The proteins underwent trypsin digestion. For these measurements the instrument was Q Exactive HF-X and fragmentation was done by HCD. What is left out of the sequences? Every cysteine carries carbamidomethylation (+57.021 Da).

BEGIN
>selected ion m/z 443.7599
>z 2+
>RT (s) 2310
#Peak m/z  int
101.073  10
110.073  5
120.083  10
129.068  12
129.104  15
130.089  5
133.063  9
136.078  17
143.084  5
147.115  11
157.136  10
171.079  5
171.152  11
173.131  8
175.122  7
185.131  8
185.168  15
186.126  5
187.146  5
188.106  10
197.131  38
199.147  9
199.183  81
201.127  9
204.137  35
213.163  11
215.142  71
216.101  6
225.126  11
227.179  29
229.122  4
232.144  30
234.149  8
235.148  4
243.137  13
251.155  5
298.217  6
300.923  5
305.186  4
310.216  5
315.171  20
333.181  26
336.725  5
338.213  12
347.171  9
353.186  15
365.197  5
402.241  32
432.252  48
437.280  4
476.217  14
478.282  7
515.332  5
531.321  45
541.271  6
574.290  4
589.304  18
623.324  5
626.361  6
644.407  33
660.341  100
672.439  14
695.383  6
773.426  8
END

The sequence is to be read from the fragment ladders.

A precursor at m/z 443.7599 with charge 2+ means a neutral mass of 885.505 Da.

In the y series, reading runs from the C-terminus and begins at water plus a proton (19.018):
y1 175.122: +156.104 = R
y2 232.144: +57.022 = G
y3 347.171: +115.027 = D
y4 476.217: +129.046 = E
y5 589.304: +113.087 = L/I
y6 660.341: +71.037 = A
y7 773.426: +113.085 = L/I
From: last y ion; to: whole peptide (MH+); difference: 113.09 = L/I

b ladder from the N-terminus, baseline proton = 1.007:
b2 227.179: +226.172 = tentatively L/I + L/I
b3 298.217: +71.038 = A

It matches LIAIEDGR, which is 885.492 Da by calculation. The ladders do not distinguish L from I.

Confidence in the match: 0.99
What each peak is: y(1) (175.12), a(2) (199.18), b(2) (227.18), y(2) (232.14), b(3) (298.22), y(3) (347.17), y(4) (476.22), y(5) (589.30), y(6) (660.34), y(7) (773.43)